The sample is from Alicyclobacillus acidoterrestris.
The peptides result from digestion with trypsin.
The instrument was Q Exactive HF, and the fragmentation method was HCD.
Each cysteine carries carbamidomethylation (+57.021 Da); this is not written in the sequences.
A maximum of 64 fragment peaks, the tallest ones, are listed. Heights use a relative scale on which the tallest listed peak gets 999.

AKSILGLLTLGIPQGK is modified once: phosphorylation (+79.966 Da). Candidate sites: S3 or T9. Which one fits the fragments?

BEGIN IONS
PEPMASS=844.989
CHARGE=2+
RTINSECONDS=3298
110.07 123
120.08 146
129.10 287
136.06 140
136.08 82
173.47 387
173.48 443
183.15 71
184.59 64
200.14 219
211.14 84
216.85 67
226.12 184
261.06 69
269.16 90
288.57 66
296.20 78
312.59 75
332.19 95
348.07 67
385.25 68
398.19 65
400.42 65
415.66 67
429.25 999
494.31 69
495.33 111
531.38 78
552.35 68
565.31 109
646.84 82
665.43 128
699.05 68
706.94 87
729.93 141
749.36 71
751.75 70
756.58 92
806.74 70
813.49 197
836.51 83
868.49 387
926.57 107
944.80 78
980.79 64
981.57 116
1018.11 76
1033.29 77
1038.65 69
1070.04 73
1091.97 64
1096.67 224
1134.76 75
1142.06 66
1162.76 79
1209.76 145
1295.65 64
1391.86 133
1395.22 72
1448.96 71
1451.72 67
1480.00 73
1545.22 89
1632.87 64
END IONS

The ion evidence from y8 at 813.49, y11 at 1096.67 and y12 at 1209.76 matches a modified S3 and not a modification on T9. Assigned site S3: AKS[Phospho]ILGLLTLGIPQGK.

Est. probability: 0.99
Identified fragments:
429.25: y4
129.10: y1-H2O
1096.67: y11
200.14: b2
813.49: y8
1209.76: y12
1391.86: y14-H3PO4
665.43: b7-H3PO4
495.33: b5-H3PO4
926.57: y9
332.19: y3
269.16: b3-H3PO4
1162.76: b12-H3PO4
385.25: int(GLLT)
552.35: b6-H3PO4